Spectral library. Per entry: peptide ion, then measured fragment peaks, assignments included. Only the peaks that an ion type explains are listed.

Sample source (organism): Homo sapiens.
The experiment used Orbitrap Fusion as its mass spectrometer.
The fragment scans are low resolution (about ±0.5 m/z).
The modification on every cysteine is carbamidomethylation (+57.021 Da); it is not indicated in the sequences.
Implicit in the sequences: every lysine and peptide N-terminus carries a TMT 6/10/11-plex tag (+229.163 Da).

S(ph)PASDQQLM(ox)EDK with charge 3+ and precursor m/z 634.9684
376.27:610 y1
384.05:346 y4²⁺ or b5²⁺
397.13:376 b1
491.25:470 y2
512.15:224 b7²⁺
537.18:155 a3
565.14:523 b3
568.63:153 y7²⁺ or b8²⁺
602.23:396 p-H3PO4³⁺
620.26:990 y3
669.18:124 b5-H3PO4
705.20:160 y10²⁺
767.26:1000 y4 or b5
880.33:145 y5
895.24:319 b6
925.36:149 b7-H3PO4
1023.35:429 b7
Probability correct: 90%
Not ruled out: SPAS(ph)DQQLM(ox)EDK, 10%

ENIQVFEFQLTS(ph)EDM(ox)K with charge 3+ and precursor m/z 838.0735
376.15:553 y1
407.42:443 b5²⁺
418.67:191 y5-H3PO4²⁺
467.91:211 y5²⁺
473.20:328 b2
480.92:200 b6²⁺
523.23:203 y2
545.27:279 b7²⁺
558.25:172 a3
586.27:340 b3
638.29:289 y3
714.29:945 b4
715.25:376 b4+i
785.35:153 a5
813.40:1000 b5
814.39:520 b5+i
873.42:185 b12²⁺
937.40:149 y6-H3PO4
960.45:364 b6
961.39:218 b6+i
1089.45:522 b7
Probability correct: 90%
Not ruled out: ENIQVFEFQLT(ph)SEDM(ox)K, 5%

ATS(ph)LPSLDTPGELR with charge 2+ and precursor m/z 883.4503
288.08:65 y2
301.16:50 b1
402.22:73 b2
471.18:188 b3-H3PO4
571.25:140 y5
584.26:359 b4-H3PO4
672.31:1000 y6
673.28:50 y6+i
787.27:63 y7
866.38:52 b6
874.41:331 p-H2O²⁺
996.47:372 b8-H3PO4
1084.46:455 y10
1094.45:373 b8
1177.49:59 b9-H2O
1197.51:276 y11
1266.52:123 y12-H3PO4
1367.60:57 y13-H3PO4
1380.64:53 b12-H3PO4
1478.57:59 b12
Probability correct: 98%

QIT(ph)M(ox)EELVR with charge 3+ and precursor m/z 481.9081
175.08:111 y1
274.12:155 y2
351.06:393 b4-H3PO4²⁺
358.16:138 b1
387.14:360 y3
396.62:151 y6²⁺
415.69:672 b5-H3PO4²⁺
438.18:257 y7-H3PO4²⁺
443.23:1000 a2
464.60:230 b5²⁺
471.29:296 b2
516.20:518 y4
529.13:86 b6²⁺
554.20:129 b3-H3PO4
585.73:112 b7²⁺
645.25:404 y5
701.19:97 b4-H3PO4
799.33:87 b4
Probability correct: 99%

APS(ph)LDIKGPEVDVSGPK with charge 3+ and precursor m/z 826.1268
301.20:151 b1
530.30:153 y3 or y8²⁺
617.27:278 y4
695.30:639 b5-H3PO4
716.42:495 y5
725.09:193 b10-H3PO4²⁺
776.92:249 y11-H2O²⁺
814.31:228 y6-NH3 or b11-H2O²⁺
832.44:148 b12-H3PO4²⁺
842.40:1000 y12²⁺
881.43:199 b13-H3PO4²⁺ or b12²⁺
930.44:233 y7
953.49:146 b15-H3PO4²⁺
956.60:318 y14²⁺
1039.62:913 y16-H3PO4²⁺ or y15²⁺
1213.60:172 y10
Probability correct: 99%